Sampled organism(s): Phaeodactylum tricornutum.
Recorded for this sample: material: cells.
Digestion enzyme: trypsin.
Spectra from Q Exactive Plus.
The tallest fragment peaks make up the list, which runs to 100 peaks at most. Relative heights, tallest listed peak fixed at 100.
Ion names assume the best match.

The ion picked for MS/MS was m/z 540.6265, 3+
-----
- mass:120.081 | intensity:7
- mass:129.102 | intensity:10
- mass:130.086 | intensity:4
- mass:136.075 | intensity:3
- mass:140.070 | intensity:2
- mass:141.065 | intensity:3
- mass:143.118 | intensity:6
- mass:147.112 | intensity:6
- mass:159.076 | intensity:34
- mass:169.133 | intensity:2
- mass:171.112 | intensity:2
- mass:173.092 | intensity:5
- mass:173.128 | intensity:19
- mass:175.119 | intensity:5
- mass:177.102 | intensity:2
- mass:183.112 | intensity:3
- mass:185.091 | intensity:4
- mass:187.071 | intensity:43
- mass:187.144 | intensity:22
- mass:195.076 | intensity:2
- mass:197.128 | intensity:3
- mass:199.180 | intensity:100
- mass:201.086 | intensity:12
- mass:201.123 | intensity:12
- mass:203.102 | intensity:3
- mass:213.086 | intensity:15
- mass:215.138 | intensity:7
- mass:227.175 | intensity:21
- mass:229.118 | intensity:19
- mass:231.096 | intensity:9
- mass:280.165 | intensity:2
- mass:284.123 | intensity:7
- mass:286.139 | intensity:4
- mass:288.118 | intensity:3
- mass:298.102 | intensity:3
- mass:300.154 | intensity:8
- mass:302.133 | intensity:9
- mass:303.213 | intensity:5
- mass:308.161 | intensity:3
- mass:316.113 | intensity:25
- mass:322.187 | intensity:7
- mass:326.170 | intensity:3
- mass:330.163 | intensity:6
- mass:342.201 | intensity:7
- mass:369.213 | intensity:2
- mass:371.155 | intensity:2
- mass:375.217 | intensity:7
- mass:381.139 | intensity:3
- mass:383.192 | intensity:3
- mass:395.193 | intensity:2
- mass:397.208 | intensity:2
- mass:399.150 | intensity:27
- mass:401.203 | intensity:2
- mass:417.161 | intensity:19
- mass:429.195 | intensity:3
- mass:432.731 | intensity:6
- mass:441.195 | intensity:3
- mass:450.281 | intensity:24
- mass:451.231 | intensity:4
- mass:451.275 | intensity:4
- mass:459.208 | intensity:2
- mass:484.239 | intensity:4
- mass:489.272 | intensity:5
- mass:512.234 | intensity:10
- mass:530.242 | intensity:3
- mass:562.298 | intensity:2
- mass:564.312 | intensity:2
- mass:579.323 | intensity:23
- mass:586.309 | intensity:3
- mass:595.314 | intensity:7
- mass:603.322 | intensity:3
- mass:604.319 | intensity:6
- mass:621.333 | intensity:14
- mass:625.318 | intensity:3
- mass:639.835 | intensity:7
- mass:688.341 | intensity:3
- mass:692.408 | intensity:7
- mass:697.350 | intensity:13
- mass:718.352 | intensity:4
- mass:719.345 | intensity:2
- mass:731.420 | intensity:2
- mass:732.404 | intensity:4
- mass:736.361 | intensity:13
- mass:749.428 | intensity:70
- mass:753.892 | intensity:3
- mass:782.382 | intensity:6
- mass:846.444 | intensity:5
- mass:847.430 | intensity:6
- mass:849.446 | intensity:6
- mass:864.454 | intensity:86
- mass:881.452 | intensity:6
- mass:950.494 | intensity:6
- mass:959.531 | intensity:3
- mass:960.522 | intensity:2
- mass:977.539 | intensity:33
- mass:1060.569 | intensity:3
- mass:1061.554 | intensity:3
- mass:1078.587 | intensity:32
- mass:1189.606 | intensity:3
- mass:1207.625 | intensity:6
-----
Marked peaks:
ion	m/z
a(2)	199.180
y(7)	864.454
y(6)	749.428
int(DA)	187.071
int(DA-CO)	159.076
y(8)	977.539
y(9)	1078.587
int(DAE)	316.113
y(3)	450.281
y(4)	579.323
int(TI-CO)	187.144
b(2)	227.175
int(DAET)	417.161
int(LD)	229.118
int(ET-H2O)	213.086
y(12)^2	697.350
int(LD-CO)	201.123
int(AE)	201.086
y(1)-H2O	129.102
int(ET)	231.096
int(AET)	302.133
int(LDA)	300.154
y(5)	692.408
y(10)-H2O^2	595.314
b(3)	342.201
int(AET-H2O)	284.123
int(TI)	215.138
F immonium	120.081
y(6)^2	375.217
y(11)^2	639.835
y(10)^2	604.319
y(10)	1207.625
y(1)	147.112
int(GL-CO)	143.118
y(7)^2	432.731
y(7)-NH3	847.430
int(TID)	330.163
int(AE-CO)	173.092
y(7)-H2O	846.444
y(2)	303.213
y(8)^2	489.272
y(1)-NH3	130.086
int(IDG)	286.139
y(6)-NH3	732.404
int(LDAE)	429.195
y(13)^2	753.892
y(12)-H2O^2	688.341
int(TI-H2O)	197.128
y(8)-H2O	959.531
int(DAE-H2O)	298.102
int(ET-CO)	203.102
y(9)-H2O	1060.569
y(9)-NH3	1061.554
b(6)-H2O	625.318
y(6)-H2O	731.420
int(GL)	171.112
int(ETID)	459.208
y(4)-NH3	562.298
Proposed sequence: LLDAETIDGLEFRK (very strong, 99%)
Mods: none
Error: +0.6 ppm
Matched intensity: 80%
Backbone bonds with an ion: 13 of 13
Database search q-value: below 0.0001
Taxon: Phaeodactylum tricornutum
Measured neutral mass: 1618.858 Da